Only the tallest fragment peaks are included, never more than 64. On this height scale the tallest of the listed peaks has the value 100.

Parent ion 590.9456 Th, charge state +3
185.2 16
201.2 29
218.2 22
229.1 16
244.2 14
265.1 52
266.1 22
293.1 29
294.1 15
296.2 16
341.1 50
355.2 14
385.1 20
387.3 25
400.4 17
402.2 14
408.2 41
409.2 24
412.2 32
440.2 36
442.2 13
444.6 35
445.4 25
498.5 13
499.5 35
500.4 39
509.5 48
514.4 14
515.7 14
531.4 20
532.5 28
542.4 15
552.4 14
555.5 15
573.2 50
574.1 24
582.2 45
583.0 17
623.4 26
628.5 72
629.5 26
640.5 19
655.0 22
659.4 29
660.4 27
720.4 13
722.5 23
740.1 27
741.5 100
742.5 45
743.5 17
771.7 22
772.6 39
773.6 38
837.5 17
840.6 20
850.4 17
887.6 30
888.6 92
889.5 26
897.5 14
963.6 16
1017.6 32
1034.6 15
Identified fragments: 201.2: a2 | 229.1: b2 | 387.3: y6^2+ | 499.5: b8^2+ | 515.7: y8^2+ | 573.2: y9^2+ | 655.0: y10^2+ | 741.5: b6 | 742.5: b6 isotope | 771.7: y12^2+
Best match: VESM[Oxidation]YDEQVKELER
Posterior probability: 90%
Modified residues: oxidation on M4; Molecular formula: C74H119N19O29S; Calculated monoisotopic mass: 1769.8142 Da; Precursor mass error: +0.4 ppm; Explained intensity: 20%; Bond coverage: 5 of 13; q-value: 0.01; Neutral mass: 1769.815 Da; Residues the ladder does not order: V1-E2, S3-M4, E7-Q8, V9-R14

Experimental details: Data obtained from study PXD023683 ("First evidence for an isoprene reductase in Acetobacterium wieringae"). The sample: organism: enrichment culture (Acetobacterium wieringae and Comamonas sp.); material: cells; medium: H2/bicarbonate minimal medium; treatment: no isoprene; time: 10 days. The protein sample was treated with trypsin for digestion. These are HCD spectra acquired on Orbitrap Fusion Lumos. Expect fragment mass errors of up to 0.5 m/z.